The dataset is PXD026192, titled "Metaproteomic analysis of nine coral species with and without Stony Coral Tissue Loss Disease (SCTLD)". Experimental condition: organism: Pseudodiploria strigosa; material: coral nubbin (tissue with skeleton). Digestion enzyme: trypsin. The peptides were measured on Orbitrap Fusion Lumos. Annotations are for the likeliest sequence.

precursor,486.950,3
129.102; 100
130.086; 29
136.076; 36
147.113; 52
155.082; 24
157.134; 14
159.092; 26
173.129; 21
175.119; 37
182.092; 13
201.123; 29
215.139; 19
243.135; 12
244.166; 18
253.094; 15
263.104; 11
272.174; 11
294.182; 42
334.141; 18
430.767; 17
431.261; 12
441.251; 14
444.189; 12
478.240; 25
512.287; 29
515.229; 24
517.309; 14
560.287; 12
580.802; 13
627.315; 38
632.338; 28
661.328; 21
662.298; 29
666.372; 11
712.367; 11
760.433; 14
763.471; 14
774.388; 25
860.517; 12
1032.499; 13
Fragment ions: 175.119 (y1 +R), 517.309 (y4 +LQT), 632.338 (y5 +D), 760.433 (y6 +K)
What it could be:
* KALEGTVKDLQTR, 0.65
* KGLEATVKDLQTR, 0.20